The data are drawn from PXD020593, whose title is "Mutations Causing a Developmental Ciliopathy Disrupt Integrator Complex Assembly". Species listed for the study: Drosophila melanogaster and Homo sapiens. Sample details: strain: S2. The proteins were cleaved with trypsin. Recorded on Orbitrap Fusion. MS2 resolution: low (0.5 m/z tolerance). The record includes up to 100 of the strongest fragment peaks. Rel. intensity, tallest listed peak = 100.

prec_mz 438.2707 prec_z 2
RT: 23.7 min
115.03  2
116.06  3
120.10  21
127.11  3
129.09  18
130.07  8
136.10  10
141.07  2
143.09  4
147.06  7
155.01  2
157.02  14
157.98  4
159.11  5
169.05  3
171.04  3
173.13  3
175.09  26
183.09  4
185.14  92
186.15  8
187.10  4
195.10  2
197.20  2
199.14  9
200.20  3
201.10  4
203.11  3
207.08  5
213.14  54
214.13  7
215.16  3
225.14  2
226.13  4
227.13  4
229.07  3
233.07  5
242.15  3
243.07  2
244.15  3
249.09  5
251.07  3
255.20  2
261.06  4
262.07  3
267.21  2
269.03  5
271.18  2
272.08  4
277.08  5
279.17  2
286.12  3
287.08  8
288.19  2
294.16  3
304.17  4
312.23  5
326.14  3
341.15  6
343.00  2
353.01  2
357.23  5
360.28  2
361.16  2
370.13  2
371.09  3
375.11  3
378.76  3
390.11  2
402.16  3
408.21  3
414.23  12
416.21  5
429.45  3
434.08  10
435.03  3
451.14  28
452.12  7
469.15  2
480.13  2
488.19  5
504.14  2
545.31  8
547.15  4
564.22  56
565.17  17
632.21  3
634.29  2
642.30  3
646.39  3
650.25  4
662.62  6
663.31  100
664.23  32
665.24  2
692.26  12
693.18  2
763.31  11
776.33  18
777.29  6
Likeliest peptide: VLVLFER (confident, 99%)
Mods: none | Formula: C42H70N10O10 | Calculated mass: 874.5276 Da | Precursor error: -0.9 ppm | Share of listed intensity explained: 61% | Bond coverage: 6 of 6
What each peak is: 663.31 -> y5, 185.14 -> a2, 564.22 -> y4, 213.14 -> b2, 664.23 -> y5 M+1, 451.14 -> y3, 175.09 -> y1, 120.10 -> immonium F, 776.33 -> y6, 565.17 -> y4 M+1, 157.02 -> y1-18, 434.08 -> y3-17, 287.08 -> y2-17, 452.12 -> y3 M+1, 777.29 -> y6 M+1, 312.23 -> b3, 304.17 -> y2, 286.12 -> y2-18, 294.16 -> b3-18, 435.03 -> y3-17 M+1, 195.10 -> b2-18